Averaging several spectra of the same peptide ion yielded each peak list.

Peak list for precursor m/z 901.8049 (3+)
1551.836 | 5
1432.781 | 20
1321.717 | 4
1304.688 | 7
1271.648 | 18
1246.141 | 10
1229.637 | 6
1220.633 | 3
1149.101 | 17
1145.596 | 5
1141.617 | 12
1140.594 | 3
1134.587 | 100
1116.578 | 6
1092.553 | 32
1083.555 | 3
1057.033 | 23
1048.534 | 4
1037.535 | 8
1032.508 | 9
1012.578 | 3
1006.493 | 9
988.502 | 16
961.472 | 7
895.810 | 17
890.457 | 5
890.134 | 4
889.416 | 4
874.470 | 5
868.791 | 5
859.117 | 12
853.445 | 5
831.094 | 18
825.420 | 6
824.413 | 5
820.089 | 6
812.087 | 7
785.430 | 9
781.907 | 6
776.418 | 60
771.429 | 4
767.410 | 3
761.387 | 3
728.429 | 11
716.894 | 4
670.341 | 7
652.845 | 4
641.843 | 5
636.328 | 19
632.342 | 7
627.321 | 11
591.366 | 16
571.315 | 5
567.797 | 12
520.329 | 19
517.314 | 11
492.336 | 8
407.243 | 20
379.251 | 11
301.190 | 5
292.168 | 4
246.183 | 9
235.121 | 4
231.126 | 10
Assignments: y2 at 246.183, y4 at 517.314, y5 at 632.342, y6 at 761.387, y7 at 874.470, y8 at 1037.535, y9 at 1134.587, y9^2+ at 567.797, y10 at 1271.648, y10^2+ at 636.328, y12^2+ at 781.907, y16^2+ at 988.502, y17^2+ at 1057.033, y18^2+ at 1092.553, y19^2+ at 1149.101, y20^3+ at 812.087, y21^2+ at 1246.141, y21^3+ at 831.094, y22^3+ at 868.791, b4 at 407.243, b5 at 520.329, b6 at 591.366, b7 at 728.429, b10 at 1012.578, b11 at 1141.617, b11^2+ at 571.315, b12 at 1304.688, b12^2+ at 652.845, b13 at 1432.781, b13^2+ at 716.894, b21^2+ at 1229.637, y9-H2O at 1116.578, y10-H2O^2+ at 627.321, y18-H2O^2+ at 1083.555, b14-H2O at 1551.836, b14-H2O^2+ at 776.418, b21-H2O^2+ at 1220.633, a4 at 379.251, a5 at 492.336, prec-H2O^3+ at 895.810, HP internal at 235.121, YK internal at 292.168
ID: VIGHLAHGNLEYKHPYLEDRDVK - near certain, 99%
Molecular formula: C122H187N35O35 | Share of listed intensity explained: 82% | Order not shown by the fragments: G8-L10, R20-D21, V22-K23

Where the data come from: Derived from Escherichia coli. These are HCD spectra.